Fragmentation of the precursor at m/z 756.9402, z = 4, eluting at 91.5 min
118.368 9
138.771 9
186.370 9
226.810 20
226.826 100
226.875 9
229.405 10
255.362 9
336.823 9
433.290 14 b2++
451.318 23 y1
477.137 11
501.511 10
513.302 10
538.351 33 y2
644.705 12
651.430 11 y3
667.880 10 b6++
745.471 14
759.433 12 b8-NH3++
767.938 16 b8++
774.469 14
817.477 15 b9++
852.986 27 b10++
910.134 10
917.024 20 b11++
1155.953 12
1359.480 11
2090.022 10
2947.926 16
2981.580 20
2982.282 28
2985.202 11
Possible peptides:
1. (tmtpro)-QK(tmtpro)PEDQISVAQVIEEALSK(tmtpro) - 0.99
Calculated mass: 3023.7325 Da
Matched intensity: 32%
Protein match: tRNA pseudouridine synthase A (truA, Q6MQH6)
Protein positions: 22-40
Organism: Bdellovibrio bacteriovorus

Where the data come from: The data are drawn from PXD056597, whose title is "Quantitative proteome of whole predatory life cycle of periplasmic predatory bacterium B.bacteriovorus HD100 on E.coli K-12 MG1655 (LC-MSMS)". This one is from Bdellovibrio bacteriovorus HD100. Experimental condition: strain: HD100 and K-12 MG1655; material: cell pellet; genotype: wild type; medium: Ca/HEPES buffer. Digestion protease: trypsin. Run on Orbitrap Fusion Lumos.